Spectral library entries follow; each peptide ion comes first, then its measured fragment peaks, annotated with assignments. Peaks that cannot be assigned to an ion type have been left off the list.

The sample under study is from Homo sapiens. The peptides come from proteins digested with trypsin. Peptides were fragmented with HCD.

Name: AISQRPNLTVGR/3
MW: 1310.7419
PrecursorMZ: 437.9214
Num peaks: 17
101.071 4 Q immonium
112.087 8 R-NH3 immonium
157.133 100 a_2
158.092 11 y_1-NH3
175.118 40 y_1
185.128 17 b_2
215.113 3 y_2-NH3
232.140 4 y_2
258.144 3 internal-TVG
372.197 9 internal-SQR
432.254 9 y_4
520.801 2 y_9(2+)
538.303 3 b_5-H2O
555.310 4 y_10-H2O(2+)
564.315 90 y_10(2+)
569.313 2 b_11(2+)
756.436 22 y_7
Reliability: secure, 99%

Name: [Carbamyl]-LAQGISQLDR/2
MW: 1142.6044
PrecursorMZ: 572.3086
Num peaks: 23
157.097 32 b_1
175.119 26 y_1
183.112 3 internal-IS-H2O
186.088 3 internal-QG
200.102 10 internal-AQ
200.139 5 a_2
201.123 5 internal-IS
228.134 22 b_2
257.124 8 internal-AQG
290.146 7 y_2
299.171 3 internal-QGI
396.186 3 b_4-NH3
403.229 10 y_3
413.214 17 b_4
449.740 20 y_8-H2O(2+)
531.287 10 y_4
618.319 66 y_5
731.405 18 y_6
771.398 6 y_7-NH3
788.425 100 y_7
916.484 30 y_8
970.502 3 y_9-NH3
987.520 35 y_9
Reliability: secure, 99%